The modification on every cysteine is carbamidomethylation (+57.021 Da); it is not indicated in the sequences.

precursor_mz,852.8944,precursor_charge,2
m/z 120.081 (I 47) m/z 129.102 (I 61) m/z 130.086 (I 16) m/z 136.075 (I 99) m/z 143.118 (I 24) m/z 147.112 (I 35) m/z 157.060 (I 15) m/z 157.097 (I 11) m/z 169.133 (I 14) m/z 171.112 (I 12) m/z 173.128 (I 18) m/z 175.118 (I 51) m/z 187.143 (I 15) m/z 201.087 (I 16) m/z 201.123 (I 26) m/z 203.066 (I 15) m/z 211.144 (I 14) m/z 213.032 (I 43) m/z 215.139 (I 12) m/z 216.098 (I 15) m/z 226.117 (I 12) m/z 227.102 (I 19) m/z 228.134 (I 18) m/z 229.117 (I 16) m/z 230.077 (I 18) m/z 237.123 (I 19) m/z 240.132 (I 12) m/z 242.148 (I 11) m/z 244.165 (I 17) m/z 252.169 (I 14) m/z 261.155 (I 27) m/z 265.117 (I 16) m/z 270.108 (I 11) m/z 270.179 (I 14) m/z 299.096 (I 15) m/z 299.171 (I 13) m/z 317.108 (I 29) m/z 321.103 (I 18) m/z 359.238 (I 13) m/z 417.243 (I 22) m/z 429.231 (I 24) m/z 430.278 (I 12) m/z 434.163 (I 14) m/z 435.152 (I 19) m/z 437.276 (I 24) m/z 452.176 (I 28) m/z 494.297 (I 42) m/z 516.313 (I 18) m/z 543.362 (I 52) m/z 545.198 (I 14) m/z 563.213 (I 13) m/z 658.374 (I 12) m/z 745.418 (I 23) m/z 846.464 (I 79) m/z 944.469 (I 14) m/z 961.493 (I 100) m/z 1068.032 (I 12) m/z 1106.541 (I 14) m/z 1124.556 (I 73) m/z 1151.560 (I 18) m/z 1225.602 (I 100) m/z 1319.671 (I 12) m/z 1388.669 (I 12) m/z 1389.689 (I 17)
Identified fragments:
175.118	y1+
359.238	y3+
430.278	y4+
543.362	y5+
745.418	y7+
846.464	y8+
961.493	y9+
1124.556	y10+
1225.602	y11+
1388.669	y12+
203.066	b2+
317.108	b4+
944.469	y9-NH3+
1106.541	y10-H2O+
299.096	b4-H2O+
563.213	b6-H2O+
201.123	internal-DL-CO
229.117	internal-DL
230.077	internal-DGG
237.123	internal-YT-CO
265.117	internal-YT
136.075	immonium Y
Suggested sequence: SDGGYTYDTSDLAAIR
Confidence: 90%
Competing matches: none found
Molecular formula: C72H109N19O29 | Monoisotopic mass: 1703.7639 Da | Matched intensity: 49% | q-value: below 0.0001 | From protein: Arginine--tRNA ligase, cytoplasmic (rars1, Q7ZVF4) | Location: 379-394 | Order taken from the database: S1-D2, S10-D11, A14-I15

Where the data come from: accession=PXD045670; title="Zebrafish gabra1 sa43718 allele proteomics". The biological source of the sample is Danio rerio. The sample: material: whole brain homogenate. The protease here was trypsin. Instrument of acquisition: Q Exactive.